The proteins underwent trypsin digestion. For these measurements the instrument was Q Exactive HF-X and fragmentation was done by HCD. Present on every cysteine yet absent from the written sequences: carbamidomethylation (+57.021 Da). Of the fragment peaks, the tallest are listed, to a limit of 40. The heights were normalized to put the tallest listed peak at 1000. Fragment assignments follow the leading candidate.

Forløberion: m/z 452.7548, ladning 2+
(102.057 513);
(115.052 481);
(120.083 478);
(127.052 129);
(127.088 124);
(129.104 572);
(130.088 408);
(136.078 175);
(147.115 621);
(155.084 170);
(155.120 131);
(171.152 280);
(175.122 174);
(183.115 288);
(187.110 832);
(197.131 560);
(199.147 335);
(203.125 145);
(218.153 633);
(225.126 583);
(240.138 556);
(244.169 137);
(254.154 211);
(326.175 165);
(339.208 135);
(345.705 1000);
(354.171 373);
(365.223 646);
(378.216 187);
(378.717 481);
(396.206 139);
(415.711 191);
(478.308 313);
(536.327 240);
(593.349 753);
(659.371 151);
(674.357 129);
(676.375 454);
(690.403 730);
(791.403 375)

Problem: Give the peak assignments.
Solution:
y6²⁺: 345.705
a2: 187.110
y5: 593.349
y6: 690.403
y4: 536.327
int VPG: 254.154
imm. Y: 136.078
y1: 175.122

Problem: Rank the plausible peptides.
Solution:
1. DVPGYVVR (high)

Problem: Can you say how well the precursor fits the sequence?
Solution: The computed m/z is 452.7480; the error is therefore +15.1 ppm.

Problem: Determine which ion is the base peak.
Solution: m/z: 345.705 | Ion: y6²⁺ | Description: the last 6 residues (PGYVVR), charge 2+

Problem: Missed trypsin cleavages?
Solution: Missed sites: 0.

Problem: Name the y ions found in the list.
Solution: y1, y4, y5 and y6.